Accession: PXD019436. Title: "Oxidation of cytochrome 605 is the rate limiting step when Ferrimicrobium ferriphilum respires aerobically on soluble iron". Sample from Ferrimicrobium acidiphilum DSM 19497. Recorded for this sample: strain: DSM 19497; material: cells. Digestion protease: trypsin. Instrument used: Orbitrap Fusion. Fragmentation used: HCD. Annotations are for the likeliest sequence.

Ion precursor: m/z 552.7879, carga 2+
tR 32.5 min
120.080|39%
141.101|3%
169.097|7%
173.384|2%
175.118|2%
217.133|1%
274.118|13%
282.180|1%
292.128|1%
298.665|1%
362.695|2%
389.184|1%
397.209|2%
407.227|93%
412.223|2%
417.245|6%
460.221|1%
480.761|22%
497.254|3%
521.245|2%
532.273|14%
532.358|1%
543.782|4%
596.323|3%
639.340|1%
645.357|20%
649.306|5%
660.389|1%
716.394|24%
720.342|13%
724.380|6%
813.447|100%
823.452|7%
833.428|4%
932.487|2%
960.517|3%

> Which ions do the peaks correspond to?
y1 (175.118), y3 (417.245), y4 (532.273), y5 (645.357), y6 (716.394), y7 (813.447), y7^2+ (407.227), y8 (960.517), y8^2+ (480.761), b3 (292.128), b4 (389.184), b5 (460.221), b3-H2O (274.118), p-H2O^2+ (543.782), int(PA-CO) (141.101), int(PA) (169.097), int(PAI) (282.180), int(PAID) (397.209), int(PAIDLE) (639.340), imm F (120.080)

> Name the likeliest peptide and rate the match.
GSFPAIDLER - 0.99

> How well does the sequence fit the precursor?
The m/z should be 552.7878 in theory, so the error is +0.1 ppm.